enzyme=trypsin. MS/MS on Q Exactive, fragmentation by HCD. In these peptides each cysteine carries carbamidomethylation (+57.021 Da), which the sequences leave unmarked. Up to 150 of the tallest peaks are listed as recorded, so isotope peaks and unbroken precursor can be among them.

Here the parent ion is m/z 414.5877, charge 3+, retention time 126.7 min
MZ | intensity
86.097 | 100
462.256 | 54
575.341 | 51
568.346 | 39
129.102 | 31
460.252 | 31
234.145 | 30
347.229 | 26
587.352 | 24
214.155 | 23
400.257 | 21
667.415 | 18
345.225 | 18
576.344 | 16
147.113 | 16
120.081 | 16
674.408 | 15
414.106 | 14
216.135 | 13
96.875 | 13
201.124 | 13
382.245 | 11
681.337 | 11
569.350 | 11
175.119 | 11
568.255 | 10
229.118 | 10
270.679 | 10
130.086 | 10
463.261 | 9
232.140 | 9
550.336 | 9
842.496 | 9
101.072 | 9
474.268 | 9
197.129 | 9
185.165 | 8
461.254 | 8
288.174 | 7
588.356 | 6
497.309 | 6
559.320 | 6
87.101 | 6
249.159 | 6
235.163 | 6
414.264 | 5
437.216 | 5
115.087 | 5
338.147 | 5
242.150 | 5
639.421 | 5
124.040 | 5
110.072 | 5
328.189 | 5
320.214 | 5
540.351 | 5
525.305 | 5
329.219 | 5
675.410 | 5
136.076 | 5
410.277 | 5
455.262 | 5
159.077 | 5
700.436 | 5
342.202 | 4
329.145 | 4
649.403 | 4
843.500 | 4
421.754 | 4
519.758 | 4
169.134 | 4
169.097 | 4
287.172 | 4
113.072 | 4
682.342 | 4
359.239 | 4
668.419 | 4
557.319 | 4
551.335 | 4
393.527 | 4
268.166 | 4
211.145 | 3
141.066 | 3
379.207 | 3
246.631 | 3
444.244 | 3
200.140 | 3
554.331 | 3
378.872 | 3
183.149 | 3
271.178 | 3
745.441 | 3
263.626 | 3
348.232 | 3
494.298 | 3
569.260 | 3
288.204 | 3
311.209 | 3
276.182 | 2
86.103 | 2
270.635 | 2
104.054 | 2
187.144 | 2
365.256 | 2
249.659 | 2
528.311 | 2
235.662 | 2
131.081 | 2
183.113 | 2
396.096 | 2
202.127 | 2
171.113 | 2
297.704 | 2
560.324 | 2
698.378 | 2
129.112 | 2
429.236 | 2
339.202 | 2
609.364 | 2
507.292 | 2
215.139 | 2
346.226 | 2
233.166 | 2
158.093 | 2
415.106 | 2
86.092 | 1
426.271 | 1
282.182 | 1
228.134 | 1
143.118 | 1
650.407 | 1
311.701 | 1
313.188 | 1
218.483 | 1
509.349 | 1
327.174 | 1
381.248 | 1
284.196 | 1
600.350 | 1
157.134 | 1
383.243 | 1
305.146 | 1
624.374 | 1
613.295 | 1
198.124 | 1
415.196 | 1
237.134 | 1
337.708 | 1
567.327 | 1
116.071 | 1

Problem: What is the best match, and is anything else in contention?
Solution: ASKLPAVIDLSK
Reliability: 99%
Competing matches: none close

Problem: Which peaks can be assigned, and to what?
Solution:
86.10: immonium L/I
87.10: immonium L/I 13C
129.10: y(1)-H2O
130.09: y(1)-NH3
131.08: a(2)
141.07: b(2)-H2O
143.12: int(AV-CO)
147.11: y(1)
159.08: b(2)
169.10: int(PA)
171.11: int(AV)
183.11: int(LS-H2O)
183.15: int(LP-CO)
201.12: int(LS)
202.13: int(LS) 13C
211.15: int(LP)
216.14: y(2)-H2O
229.12: int(ID)
234.15: y(2)
249.16: b(5) 2+
249.66: b(5) 2+ 13C
268.17: int(PAV)
282.18: int(LPA)
284.20: int(AVI)
287.17: b(3)
288.17: y(5) 2+
328.19: int(VID)
329.22: y(3)-H2O
337.71: y(6) 2+
342.20: int(IDL)
347.23: y(3)
348.23: y(3) 13C
381.25: int(LPAV)
382.25: b(4)-H2O
400.26: b(4)
410.28: int(KLPA)
421.75: y(8) 2+
426.27: int(SKLP)
429.24: int(IDLS)
444.24: y(4)-H2O
462.26: y(4)
463.26: y(4) 13C
497.31: b(5)
540.35: a(6)
550.34: b(6)-H2O
551.34: b(6)-H2O 13C
568.35: b(6)
569.35: b(6) 13C
575.34: y(5)
576.34: y(5) 13C
609.36: int(PAVIDL)
639.42: a(7)
649.40: b(7)-H2O
650.41: b(7)-H2O 13C
667.42: b(7)
668.42: b(7) 13C
674.41: y(6)
675.41: y(6) 13C
745.44: y(7)
842.50: y(8)
843.50: y(8) 13C